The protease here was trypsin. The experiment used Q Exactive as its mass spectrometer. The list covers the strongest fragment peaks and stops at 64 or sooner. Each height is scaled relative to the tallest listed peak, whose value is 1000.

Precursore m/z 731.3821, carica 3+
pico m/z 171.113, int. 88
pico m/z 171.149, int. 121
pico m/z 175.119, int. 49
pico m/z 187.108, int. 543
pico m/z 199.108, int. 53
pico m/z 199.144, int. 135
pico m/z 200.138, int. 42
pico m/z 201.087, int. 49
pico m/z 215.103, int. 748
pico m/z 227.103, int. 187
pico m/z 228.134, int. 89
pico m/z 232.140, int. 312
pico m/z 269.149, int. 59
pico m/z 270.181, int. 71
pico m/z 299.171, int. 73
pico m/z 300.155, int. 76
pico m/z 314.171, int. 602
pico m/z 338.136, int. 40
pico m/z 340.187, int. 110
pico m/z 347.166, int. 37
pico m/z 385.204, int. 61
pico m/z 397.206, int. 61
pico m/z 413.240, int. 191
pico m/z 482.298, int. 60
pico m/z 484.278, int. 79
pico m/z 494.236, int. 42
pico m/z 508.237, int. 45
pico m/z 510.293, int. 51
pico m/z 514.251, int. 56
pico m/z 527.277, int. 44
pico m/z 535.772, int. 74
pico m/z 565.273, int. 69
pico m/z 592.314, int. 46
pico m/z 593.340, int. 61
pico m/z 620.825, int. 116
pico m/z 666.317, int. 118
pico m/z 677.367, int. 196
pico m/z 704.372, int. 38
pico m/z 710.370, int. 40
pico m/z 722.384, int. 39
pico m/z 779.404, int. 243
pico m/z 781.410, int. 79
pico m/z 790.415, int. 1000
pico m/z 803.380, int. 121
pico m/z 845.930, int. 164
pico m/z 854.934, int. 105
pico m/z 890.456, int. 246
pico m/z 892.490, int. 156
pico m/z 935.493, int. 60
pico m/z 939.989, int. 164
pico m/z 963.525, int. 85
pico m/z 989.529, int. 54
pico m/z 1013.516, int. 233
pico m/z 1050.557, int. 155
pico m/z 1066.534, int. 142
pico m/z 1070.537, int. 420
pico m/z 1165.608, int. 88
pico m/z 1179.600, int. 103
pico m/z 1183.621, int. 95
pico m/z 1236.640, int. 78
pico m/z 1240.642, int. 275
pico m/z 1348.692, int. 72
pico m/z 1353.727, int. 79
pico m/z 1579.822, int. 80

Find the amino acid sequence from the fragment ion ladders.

At charge 3+, a precursor m/z of 731.3821 gives a neutral mass of 2191.124 Da.

Starting from water plus a proton (19.018), the y series reads from the C-terminus:
y1 175.119: +156.101 = R
y2 232.140: +57.021 = G
y3 347.166: +115.026 = D
y4 494.236: +147.070 = F
y5 565.273: +71.037 = A
y6 666.317: +101.044 = T
y7 803.380: +137.063 = H
y9 1013.516: +210.136 = a gap that fits L/I + P (order open)
y10 1070.537: +57.021 = G
y11 1183.621: +113.084 = L/I
y12 1240.642: +57.021 = G
y13 1353.727: +113.085 = L/I
y15 1579.822: +226.095 = a gap that fits E + P (order open)
From the final y ion to the whole peptide (MH+): 612.31 = an unread stretch

The b series is read from the N-terminus and starts from a proton (1.007):
b2 215.103: +214.096 = a gap that fits D + V (order open)
b3 314.171: +99.068 = V
b4 413.240: +99.069 = V
b5 484.278: +71.038 = A
b7 710.370: +226.092 = a gap that fits E + P (order open)

The complement of y 1579.822 lies 129.04 from b 484.278: E
The complement of y 1579.822 lies 97.05 from b 710.370: P
The complement of y 1353.727 lies 129.04 from b 710.370: E

So far the sequence reads [214.096]VVAEPELGLG[210.136]HTAFDGR, with masses in place of the unread parts. Read L as L or I.

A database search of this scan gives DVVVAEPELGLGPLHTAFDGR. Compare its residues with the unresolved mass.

214.096 = DV (calculated 214.095)
210.136 = PL (calculated 210.137)
Its calculated mass is 2191.127 Da, and the precursor gives 2191.124.

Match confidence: 99%
Annotated peaks: {"171.113": "int(VA)", "171.149": "int(VV-CO)", "175.119": "y1", "187.108": "a2", "199.108": "int(EP-CO)", "199.144": "int(VV)", "201.087": "int(AE)", "215.103": "b2", "227.103": "int(EP)", "228.134": "int(GLG)", "232.140": "y2", "270.181": "int(VVA)", "300.155": "int(VAE)", "314.171": "b3", "340.187": "int(PEL)", "347.166": "y3", "397.206": "int(VAEP)", "413.240": "b4", "484.278": "b5", "494.236": "y4", "510.293": "int(PELGL)", "535.772": "y10²⁺", "565.273": "y5", "592.314": "y11²⁺", "620.825": "y12²⁺", "666.317": "y6", "677.367": "y13²⁺", "710.370": "b7", "781.410": "y15-H2O²⁺", "790.415": "y15²⁺", "803.380": "y7", "845.930": "y16-H2O²⁺", "854.934": "y16²⁺", "890.456": "y17²⁺", "939.989": "y18²⁺", "989.529": "y19²⁺", "1013.516": "y9", "1070.537": "y10", "1165.608": "y11-H2O", "1183.621": "y11", "1240.642": "y12", "1353.727": "y13", "1579.822": "y15"}